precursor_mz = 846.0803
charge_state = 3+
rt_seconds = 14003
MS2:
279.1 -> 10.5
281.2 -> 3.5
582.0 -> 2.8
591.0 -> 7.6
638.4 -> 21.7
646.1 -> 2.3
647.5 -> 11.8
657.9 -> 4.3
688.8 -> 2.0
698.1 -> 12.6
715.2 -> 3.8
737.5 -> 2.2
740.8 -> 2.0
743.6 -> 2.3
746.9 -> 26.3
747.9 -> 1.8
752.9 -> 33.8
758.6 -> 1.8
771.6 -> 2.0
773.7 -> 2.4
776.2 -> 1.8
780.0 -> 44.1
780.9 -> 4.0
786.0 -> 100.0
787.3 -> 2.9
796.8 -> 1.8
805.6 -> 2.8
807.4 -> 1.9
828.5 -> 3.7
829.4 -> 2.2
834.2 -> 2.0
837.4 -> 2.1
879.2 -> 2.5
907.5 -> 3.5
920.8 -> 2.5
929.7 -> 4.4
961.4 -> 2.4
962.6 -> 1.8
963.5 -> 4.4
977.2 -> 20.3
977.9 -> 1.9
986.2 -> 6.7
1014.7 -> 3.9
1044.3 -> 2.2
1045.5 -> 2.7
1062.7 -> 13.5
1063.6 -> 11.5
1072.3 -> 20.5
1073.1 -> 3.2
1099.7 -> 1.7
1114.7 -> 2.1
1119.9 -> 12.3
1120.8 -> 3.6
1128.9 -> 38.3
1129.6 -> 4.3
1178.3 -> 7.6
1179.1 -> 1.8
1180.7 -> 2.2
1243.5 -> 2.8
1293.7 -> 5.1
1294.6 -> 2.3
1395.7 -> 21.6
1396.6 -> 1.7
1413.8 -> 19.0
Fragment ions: 1128.9 [b19^2], 638.4 [b10-H2O^2], 1072.3 [b18^2], 977.2 [b16-H2O^2], 698.1 [b11^2], 647.5 [b10^2], 1178.3 [b20^2], 986.2 [b16^2], 1293.7 [b10], 929.7 [b15^2], 1014.7 [b17^2], 907.5 [b6], 281.2 [y2], 1243.5 [y11], 805.6 [b13^2], 879.2 [b14^2], 1294.6 [b10 13C], 1180.7 [b9]
Match: [+229.1629]-SVTEFNGDTITNTM[+15.9949]TLGDIVY
Assignment confidence: probable, 90%
Mods: a TMT 6/10/11-plex tag on the N-terminus and oxidation on M14; Elemental formula: C107[13C]4H175N24[15N]O40S; Cleavages seen: 12 of 20; Protein's organism: Rattus norvegicus; Termini: one end was not made by the enzyme; Residues the ladder does not order: S1-N6, G7-T9, N12-T13

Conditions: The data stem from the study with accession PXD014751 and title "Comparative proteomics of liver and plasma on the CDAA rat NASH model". The sample was prepared from Rattus norvegicus. Sample details: strain: Han Wistar (RjHan:WI); time: 12 weeks on diet; diet: CDAA and CSAA animals mixed in one TMT plex. The enzyme used for digestion was trypsin. Instrument: Orbitrap Fusion Lumos; fragmentation: CID. Expect fragment mass errors of up to 0.5 m/z.